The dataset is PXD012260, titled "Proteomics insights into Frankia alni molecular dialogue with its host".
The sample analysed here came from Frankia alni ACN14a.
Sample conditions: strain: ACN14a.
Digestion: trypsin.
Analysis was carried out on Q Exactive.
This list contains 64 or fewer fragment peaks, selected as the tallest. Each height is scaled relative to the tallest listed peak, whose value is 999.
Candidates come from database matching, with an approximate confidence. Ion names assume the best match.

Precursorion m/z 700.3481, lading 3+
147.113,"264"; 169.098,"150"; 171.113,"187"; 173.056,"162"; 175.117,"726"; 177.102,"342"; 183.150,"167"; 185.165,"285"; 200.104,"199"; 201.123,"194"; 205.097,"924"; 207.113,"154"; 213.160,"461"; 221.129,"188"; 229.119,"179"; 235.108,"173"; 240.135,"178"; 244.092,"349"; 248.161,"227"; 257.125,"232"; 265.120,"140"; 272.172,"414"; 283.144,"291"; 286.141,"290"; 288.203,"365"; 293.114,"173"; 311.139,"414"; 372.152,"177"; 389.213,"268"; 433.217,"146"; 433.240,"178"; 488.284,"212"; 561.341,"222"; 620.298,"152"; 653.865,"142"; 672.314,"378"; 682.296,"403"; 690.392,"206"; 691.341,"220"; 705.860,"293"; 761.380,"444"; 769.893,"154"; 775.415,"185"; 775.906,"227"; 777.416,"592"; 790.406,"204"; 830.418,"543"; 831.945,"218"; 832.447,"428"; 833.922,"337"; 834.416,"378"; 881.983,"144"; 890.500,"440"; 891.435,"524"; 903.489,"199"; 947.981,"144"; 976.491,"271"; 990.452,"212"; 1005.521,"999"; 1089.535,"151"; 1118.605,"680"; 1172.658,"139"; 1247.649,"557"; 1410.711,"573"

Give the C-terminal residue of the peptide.
K, that is, lysine.

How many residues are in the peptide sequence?
Length: 19 residues.

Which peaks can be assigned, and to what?
y(1) +K 147.11, y(2) +T 248.16, y(4) +NA 433.24, y(5) +K 561.34, y(6) +E 690.39, y(7) +S 777.42, y(7)++ 389.21, y(8) +L 890.50, y(9) +D 1005.52, y(10) +I 1118.61, y(11) +E 1247.65, y(12) +Y 1410.71, y(12)++ 705.86, y(13)++ +Q 769.89, y(15)++ +GA 833.92, y(16)++ +D 891.44, y(17)++ +L 947.98, y(18)++ +G 976.49, b(2) +FG 205.10, y(13)-NH3++ 761.38, a(2) 177.10, GL internal 171.11, DG internal 173.06, AQ internal 200.10, LS internal 201.12, LD internal 229.12, DGA internal 244.09, GAQ internal 257.13, YE-CO internal 265.12, GLD internal 286.14, YE internal 293.11, DGAQ internal 372.15

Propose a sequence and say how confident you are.
FGLDGAQYEIDLSEKNATK
How sure: confident

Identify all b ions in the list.
b2.

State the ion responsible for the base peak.
The ion y(9) gives the peak at m/z 1005.521; it corresponds to the last 9 residues (DLSEKNATK), charge 1+.

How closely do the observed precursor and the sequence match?
Calculation gives m/z 700.3479, hence an error of +0.3 ppm.